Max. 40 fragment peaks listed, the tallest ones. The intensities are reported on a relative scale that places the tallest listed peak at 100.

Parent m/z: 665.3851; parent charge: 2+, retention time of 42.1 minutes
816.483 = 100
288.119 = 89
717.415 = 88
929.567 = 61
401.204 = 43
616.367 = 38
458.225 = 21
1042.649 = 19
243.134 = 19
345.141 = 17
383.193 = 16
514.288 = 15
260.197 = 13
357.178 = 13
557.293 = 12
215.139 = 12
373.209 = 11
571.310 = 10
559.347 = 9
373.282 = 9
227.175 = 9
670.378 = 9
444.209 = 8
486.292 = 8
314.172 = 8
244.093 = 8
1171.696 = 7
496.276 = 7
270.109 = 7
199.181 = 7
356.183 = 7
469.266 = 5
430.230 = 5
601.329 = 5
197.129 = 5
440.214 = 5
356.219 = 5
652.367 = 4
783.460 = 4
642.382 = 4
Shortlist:
1. SAELLVTGGEIIK: near certain
Modifications: none
Monoisotopic mass: 1328.7551 Da
Intensity explained: 86%
Bonds covered: 9 of 12
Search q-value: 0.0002
Source protein: Uncharacterized protein (CT2280, Q8KA88)
Taxon: Chlorobaculum tepidum
Precursor neutral mass: 1328.756 Da
Order not shown by the fragments: S1-A2, G9-E10, I12-K13
Annotated peaks: 199.18 int. LL-CO, 215.14 int. EL-CO, 227.18 int. LL, 243.13 int. EL, 244.09 int. GGE, 260.20 y2, 270.11 b3-H2O, 288.12 b3, 314.17 int. AEL, 345.14 int. TGGE, 356.22 int. ELL, 357.18 int. GGEI, 373.21 a4, 373.28 y3, 383.19 b4-H2O, 401.20 b4, 486.29 a5, 496.28 b5-H2O, 514.29 b5, 559.35 y5, 616.37 y6, 717.42 y7, 816.48 y8, 929.57 y9, 1042.65 y10, 1171.70 y11

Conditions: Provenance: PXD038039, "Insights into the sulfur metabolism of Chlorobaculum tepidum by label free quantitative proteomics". The origin of the sample is Chlorobaculum tepidum TLS. The sample: material: extracellular sulfur globules; time: 40 hours post incubation. Digestion was done with trypsin. MS2 fragmentation method: HCD.